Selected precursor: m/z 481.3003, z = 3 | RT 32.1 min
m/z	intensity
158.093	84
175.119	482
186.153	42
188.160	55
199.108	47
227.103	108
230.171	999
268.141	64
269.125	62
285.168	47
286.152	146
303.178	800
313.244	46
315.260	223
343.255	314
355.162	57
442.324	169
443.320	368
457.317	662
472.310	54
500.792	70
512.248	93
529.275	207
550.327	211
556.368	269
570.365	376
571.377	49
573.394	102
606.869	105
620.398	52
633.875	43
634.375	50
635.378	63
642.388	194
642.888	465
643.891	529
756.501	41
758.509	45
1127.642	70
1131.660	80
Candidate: [TMT6plex]-IVNK[TMT6plex]PEQR
Conf.: 0.99
Chemical formula: C58[13C]8H114N16[15N]2O17 | Calculated monoisotopic mass: 1440.8818 Da | Error: -1.9 ppm | Share of listed intensity explained: 69% | Cleavages seen: 6 of 7 | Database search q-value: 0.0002 | From protein: Phenoloxidase-activating factor 2 (Dmel\CG9372, Q9VW19) | Taxon: Drosophila melanogaster
Marked peaks:
- 158.09: y1-NH3
- 175.12: y1
- 199.11: int PE-CO
- 227.10: int PE
- 230.17: cleaved tag
- 285.17: y2-H2O
- 286.15: y2-NH3
- 303.18: y2
- 315.26: a1
- 343.26: b1
- 355.16: int PEQ
- 442.32: b2
- 457.32: b4^2+
- 472.31: int NK[TMT6plex]
- 500.79: y6^2+
- 512.25: y4-NH3
- 529.28: y4
- 550.33: y7^2+
- 556.37: b3
- 570.37: b6^2+
- 571.38: int VNK[TMT6plex]

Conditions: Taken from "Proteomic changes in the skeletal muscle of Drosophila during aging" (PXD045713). In terms of species, the sample is from Drosophila melanogaster. Recorded for this sample: run type: fraction series; strain: w1118; material: thorax (skeletal muscle), male; mixed conditions: age 1 week and 8 weeks; fraction: 2. Digested with trypsin. The mass spectrometer used was Orbitrap Fusion, with HCD as the fragmentation method.